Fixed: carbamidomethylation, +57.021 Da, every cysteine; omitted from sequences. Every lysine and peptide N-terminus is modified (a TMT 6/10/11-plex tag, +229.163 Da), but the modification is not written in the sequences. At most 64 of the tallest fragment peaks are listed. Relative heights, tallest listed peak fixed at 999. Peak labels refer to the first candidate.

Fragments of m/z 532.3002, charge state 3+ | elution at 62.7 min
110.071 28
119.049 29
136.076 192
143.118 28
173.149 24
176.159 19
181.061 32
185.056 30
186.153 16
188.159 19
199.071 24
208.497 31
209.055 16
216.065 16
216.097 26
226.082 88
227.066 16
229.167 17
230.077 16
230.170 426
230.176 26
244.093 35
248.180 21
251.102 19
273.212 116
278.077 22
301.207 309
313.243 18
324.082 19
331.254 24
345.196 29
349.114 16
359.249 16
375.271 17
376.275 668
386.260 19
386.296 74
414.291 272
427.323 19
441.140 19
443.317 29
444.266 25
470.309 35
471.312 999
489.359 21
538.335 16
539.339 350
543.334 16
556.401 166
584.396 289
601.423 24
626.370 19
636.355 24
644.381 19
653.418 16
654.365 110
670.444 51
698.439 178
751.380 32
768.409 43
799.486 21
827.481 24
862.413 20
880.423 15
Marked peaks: y1 +K = 376.275, y2 +Y = 539.339, y3 +D = 654.365, y4 +N = 768.409, b1 +A = 301.207, b2 +L = 414.291, b3 +G = 471.312, b4 +L = 584.396, b5 +N = 698.439, b6 +E = 827.481, y1-NH3 = 359.249, y3-H2O = 636.355, y4-NH3 = 751.380, y5-NH3 = 880.423, a1 = 273.212, a2 = 386.296, a3 = 443.317, a4 = 556.401, a5 = 670.444, a6 = 799.486, int NE-CO = 216.097, int NE-H2O = 226.082, int ND = 230.077, int NE = 244.093, imm. Y = 136.076, whole tag = 230.170
Shortlist:
  ALGLNENDYK | near certain, 99%
Mods: only the fixed ones; Error: +1.2 ppm; Explained intensity: 85%; Backbone bonds with an ion: 9 of 9; From protein: Unconventional myosin-VI (MYO6, Q9UM54); Residues: 741-750; Organism: Homo sapiens; Observed mass: 1593.879 Da; Order not shown by the fragments: none

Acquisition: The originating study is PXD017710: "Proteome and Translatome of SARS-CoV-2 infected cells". This one is from Homo sapiens. Experimental condition: run type: fraction series; material: cells; fraction: 3. The proteins were cleaved with trypsin. Which instrument and fragmentation? Q Exactive HF and HCD.